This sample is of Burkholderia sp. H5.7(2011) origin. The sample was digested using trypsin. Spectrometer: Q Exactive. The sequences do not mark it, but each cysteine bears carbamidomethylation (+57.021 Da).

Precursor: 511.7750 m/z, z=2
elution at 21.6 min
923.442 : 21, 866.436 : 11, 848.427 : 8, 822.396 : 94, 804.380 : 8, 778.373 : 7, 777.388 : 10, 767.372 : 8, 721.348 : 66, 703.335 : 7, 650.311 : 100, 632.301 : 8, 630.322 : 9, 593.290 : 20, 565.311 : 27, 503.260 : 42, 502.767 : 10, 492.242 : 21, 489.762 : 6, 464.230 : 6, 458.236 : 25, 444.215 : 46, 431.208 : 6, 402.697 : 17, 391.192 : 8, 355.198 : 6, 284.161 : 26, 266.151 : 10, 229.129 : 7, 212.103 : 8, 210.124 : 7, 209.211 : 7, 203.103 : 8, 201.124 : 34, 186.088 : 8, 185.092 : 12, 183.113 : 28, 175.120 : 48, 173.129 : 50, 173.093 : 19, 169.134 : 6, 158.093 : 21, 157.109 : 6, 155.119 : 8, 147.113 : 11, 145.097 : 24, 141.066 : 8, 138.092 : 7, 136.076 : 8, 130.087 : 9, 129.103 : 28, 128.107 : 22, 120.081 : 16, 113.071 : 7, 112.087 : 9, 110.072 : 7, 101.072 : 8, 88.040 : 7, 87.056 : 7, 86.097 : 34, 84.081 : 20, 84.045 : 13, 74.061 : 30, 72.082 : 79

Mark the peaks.
72.082: Imm-V
74.061: Imm-T
88.040: Imm-D
112.087: Imm-R-17
120.081: Imm-F
157.109: y1-18
158.093: y1-17
175.120: y1
229.129: y2-17
458.236: b4
502.767: precursor-18^2+
503.260: precursor-17^2+
565.311: y5
630.322: b6
767.372: y7
777.388: b7
848.427: b8
866.436: y8

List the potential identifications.
RVSDATFAR, 0.99

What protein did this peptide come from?
Carboxymuconolactone decarboxylase (NCTC10661_00054, A0AAE8N852, Burkholderia cepacia), residues 132 to 140 (other genes whose proteins hold it: 14).

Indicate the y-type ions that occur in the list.
y1, y5, y7 and y8.

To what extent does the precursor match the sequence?
m/z calculated: 511.7725. Resulting error: +4.8 ppm.

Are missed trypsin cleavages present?
1 in total, after R1.